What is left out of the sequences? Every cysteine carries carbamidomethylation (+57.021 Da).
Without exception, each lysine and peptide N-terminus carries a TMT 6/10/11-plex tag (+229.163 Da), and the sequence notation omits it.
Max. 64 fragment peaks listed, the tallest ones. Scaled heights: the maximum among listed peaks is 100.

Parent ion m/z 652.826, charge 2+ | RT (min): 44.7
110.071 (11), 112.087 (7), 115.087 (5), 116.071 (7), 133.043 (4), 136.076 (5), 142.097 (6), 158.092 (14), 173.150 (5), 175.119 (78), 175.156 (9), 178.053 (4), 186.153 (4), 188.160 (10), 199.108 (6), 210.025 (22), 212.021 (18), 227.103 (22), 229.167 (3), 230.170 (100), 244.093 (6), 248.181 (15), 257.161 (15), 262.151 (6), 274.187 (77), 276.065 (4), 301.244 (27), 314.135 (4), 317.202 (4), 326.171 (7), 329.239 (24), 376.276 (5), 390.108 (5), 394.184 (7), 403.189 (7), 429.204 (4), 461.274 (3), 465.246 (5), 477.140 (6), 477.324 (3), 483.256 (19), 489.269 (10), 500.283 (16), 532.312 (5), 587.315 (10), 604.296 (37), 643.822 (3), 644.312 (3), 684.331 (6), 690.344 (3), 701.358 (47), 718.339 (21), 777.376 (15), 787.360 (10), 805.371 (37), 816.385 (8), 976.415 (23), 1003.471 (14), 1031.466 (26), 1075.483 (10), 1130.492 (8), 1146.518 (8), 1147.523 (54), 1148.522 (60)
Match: VCDNSPEVR
Probability: 0.99
Other contenders: none in contention
PTMs: only the fixed ones | Molecular formula: C50[13C]4H90N15[15N]O19S | Calculated monoisotopic mass: 1303.6393 Da | Intensity explained: 69% | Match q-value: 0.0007 | Protein: Importin-5 (IPO5, O00410) | Organism: Homo sapiens | Cleavage: one end was not made by the enzyme | Order not fixed by the main ion series: P6-E7
Fragment ions:
110.071 11 ?
112.087 7 Imm-R-NH3
115.087 5 ?
116.071 7 ?
133.043 4 Imm-C(cam)
136.076 5 ?
142.097 6 ?
158.092 14 y1-NH3
173.150 5 ?
175.119 78 y1
175.156 9 ?
178.053 4 ?
186.153 4 ?
188.160 10 ?
199.108 6 int. PE-CO
210.025 22 ?
212.021 18 ?
227.103 22 int. PE
229.167 3 ?
230.170 100 tag ion
244.093 6 ?
248.181 15 ?
257.161 15 y2-NH3
262.151 6 ?
274.187 77 y2
276.065 4 int. CD
301.244 27 a1
314.135 4 int. SPE
317.202 4 ?
326.171 7 int. PEV
329.239 24 b1
376.276 5 ?
390.108 5 int. CDN
394.184 7 ?
403.189 7 ?
429.204 4 ?
461.274 3 a2
465.246 5 ?
477.140 6 int. CDNS
477.324 3 ?
483.256 19 y4-NH3
489.269 10 b2
500.283 16 y4
532.312 5 ?
587.315 10 y5
604.296 37 b3
643.822 3 precursor-H2O^2
644.312 3 precursor-NH3^2
684.331 6 y6-NH3
690.344 3 a4
701.358 47 y6
718.339 21 b4
777.376 15 a5
787.360 10 b5-H2O
805.371 37 b5
816.385 8 y7
976.415 23 y8
1003.471 14 a7
1031.466 26 b7
1075.483 10 ?
1130.492 8 ?
1146.518 8 ?
1147.523 54 ?
1148.522 60 ?

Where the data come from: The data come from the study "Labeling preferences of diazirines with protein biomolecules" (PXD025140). The sample analysed here came from Homo sapiens. Sample conditions: strain: SK-N-SH; material: cells; extract: streptavidin enrichment of probe-labelled proteins, tryptic peptides; fraction: fraction 1. The proteins had been digested by trypsin. Fragmentation by HCD; spectra measured on Orbitrap Fusion.